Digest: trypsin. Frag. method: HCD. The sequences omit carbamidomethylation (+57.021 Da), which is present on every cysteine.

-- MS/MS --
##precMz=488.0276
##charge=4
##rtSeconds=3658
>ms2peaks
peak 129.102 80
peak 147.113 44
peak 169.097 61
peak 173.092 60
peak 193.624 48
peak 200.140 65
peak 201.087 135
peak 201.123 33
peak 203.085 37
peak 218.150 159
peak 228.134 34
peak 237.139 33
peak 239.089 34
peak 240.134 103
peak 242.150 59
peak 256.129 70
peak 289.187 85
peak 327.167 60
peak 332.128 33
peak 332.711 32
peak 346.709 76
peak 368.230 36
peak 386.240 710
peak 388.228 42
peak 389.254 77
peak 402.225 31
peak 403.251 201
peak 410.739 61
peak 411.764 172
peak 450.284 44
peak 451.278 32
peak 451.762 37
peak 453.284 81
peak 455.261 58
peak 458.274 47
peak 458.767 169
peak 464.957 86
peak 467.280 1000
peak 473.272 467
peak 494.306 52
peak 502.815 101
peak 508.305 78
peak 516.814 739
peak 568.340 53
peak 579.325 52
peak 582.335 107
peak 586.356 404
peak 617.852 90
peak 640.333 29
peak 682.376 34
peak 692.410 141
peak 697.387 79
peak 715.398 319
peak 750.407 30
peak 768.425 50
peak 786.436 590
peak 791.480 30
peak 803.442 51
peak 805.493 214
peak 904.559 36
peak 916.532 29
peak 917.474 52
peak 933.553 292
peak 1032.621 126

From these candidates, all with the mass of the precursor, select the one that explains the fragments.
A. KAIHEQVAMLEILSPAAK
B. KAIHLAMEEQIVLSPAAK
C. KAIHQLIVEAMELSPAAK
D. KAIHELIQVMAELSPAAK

The answer is D.

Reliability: confident
Fragment assignments:
467.28  b8++
516.81  b9++
386.24  y4
786.44  y8
473.27  y5
586.36  y6
715.40  y7
933.55  b8
805.49  b7
403.25  b7++
458.77  b8-NH3++
218.15  y2
692.41  b6
201.09  int(AE)
1032.62  b9
582.34  b10++
240.13  int(PAA)
617.85  b11++
289.19  y3
129.10  y1-H2O
697.39  y7-H2O
508.31  b9-NH3++
346.71  b6++
256.13  int(SPA)
200.14  b2
169.10  int(PA)
173.09  int(AE-CO)
327.17  int(SPAA)
242.15  int(IQ)
455.26  y5-H2O
917.47  y9
579.33  b5
768.43  y8-H2O
193.62  y4++
458.27  b8-H2O++
450.28  b4
147.11  y1
203.09  int(MA)
368.23  y4-H2O
228.13  y5-H2O++
682.38  b12++
237.14  y5++
201.12  y2-NH3
332.13  int(MAE)
750.41  y14++
916.53  b8-NH3